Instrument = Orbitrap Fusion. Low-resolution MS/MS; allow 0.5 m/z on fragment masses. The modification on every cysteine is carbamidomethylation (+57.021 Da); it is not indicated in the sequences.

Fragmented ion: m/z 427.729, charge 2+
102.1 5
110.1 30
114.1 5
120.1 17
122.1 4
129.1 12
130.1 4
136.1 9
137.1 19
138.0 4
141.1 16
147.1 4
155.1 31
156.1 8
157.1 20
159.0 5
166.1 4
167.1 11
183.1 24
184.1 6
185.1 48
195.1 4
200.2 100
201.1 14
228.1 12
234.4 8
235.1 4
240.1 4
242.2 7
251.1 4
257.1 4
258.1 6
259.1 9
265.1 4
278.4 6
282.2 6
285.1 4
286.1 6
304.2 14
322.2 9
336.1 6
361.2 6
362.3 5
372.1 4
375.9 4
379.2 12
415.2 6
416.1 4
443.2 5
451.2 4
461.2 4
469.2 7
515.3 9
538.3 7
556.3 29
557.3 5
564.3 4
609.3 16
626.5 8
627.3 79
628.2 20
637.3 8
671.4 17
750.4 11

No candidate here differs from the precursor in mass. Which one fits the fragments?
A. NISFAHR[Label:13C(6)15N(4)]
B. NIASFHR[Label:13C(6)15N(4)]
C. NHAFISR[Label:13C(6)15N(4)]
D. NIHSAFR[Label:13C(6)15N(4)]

NIASFHR[Label:13C(6)15N(4)], choice B. Totals of matched b and y ions: 5 for A, 8 for B, 3 for C and 4 for D.

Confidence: 0.99
Peak labels:
immonium H 110.1
immonium F 120.1
y1-H2O 167.1
y1 185.1
a2 200.2
b2 228.1
b3-NH3 282.2
y2-H2O 304.2
y2 322.2
y3-H2O 451.2
y3 469.2
b5-H2O 515.3
y4-H2O 538.3
y4 556.3
y4 isotope 557.3
y5-H2O 609.3
y5 627.3
y5 isotope 628.2